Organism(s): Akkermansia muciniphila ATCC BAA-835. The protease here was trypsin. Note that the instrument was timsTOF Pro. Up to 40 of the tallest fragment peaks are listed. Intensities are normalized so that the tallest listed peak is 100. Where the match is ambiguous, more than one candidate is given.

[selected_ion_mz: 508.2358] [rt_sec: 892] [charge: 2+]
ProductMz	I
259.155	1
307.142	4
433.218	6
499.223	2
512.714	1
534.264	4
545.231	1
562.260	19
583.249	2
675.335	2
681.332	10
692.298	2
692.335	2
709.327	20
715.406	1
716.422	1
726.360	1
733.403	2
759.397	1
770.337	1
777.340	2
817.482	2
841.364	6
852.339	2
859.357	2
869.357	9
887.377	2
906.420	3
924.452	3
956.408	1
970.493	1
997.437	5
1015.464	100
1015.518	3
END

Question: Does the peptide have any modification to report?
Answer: Yes, this peptide carries carbamidomethylation on C6.

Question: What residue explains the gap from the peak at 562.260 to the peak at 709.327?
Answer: It works out to 147.067, which fits phenylalanine (F) (residue mass 147.068).

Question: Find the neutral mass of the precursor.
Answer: Evaluating 2 × (m/z − 1.00728) gives 1014.457 Da.

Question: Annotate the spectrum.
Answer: 307.14 y2, 583.25 y4, 859.36 y6, 433.22 b3, 562.26 b4, 709.33 b5, 869.36 b6, 545.23 b4-NH3, 692.30 b5-NH3, 534.26 a4, 681.33 a5, 841.36 a6, 1015.46 prec

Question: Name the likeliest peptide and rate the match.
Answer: RFEEFC(cam)K [almost certain, 98%]

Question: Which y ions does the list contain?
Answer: y2, y4 and y6.